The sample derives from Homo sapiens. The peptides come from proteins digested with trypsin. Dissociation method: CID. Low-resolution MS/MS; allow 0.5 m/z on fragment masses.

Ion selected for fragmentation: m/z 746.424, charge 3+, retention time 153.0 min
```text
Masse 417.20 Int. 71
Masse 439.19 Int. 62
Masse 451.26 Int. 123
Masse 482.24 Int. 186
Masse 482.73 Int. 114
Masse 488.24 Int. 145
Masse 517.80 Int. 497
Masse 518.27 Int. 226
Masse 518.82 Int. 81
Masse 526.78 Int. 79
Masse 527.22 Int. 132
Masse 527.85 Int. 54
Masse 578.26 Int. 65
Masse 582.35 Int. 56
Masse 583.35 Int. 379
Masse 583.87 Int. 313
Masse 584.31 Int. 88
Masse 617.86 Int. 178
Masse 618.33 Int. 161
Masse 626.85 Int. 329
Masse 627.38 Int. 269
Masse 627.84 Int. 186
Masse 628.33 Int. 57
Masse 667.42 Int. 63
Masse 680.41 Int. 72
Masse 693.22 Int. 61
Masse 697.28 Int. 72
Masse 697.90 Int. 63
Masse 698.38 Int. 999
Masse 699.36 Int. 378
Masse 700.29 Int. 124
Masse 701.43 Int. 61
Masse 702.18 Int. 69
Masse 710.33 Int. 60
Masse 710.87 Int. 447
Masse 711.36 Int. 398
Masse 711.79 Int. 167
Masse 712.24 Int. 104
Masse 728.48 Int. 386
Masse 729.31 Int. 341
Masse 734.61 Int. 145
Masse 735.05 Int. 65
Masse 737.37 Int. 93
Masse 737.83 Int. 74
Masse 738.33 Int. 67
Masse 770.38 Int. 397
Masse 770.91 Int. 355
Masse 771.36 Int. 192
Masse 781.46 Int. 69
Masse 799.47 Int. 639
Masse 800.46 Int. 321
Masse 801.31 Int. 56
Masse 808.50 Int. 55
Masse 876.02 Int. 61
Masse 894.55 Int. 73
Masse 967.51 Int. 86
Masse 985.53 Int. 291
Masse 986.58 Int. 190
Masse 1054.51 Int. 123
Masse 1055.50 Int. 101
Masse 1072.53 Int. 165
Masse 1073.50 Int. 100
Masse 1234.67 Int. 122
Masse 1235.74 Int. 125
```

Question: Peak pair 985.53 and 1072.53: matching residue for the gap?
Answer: The spacing comes out at 87.00. That corresponds to serine (S), residue mass 87.03.

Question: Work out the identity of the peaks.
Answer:
y3 +QNR	417.20
y4 +A	488.24
y6 +PI	698.38
y7 +T	799.47
y8 +W	985.53
y9 +S	1072.53
b5	894.55
b9++	626.85
b11++ +WT	770.38
y8-H2O	967.51
y9-H2O	1054.51
b9-H2O++	617.86
b10-H2O++	710.87
b8++ or y5-H2O	583.35
y6 13C	699.36
y7 13C	800.46
y8 13C	986.58
y9-H2O 13C	1055.50
y9 13C	1073.50

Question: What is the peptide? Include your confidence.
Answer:
  [+304.2071]-VIYTLSALSWTPIAQNR | 99%

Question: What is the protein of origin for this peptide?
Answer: Proto-oncogene vav (VAV1, P15498), residues 108 to 124.

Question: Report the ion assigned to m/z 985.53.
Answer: m/z 985.53 is labelled y8, which refers to the last 8 residues (WTPIAQNR), charge 1+.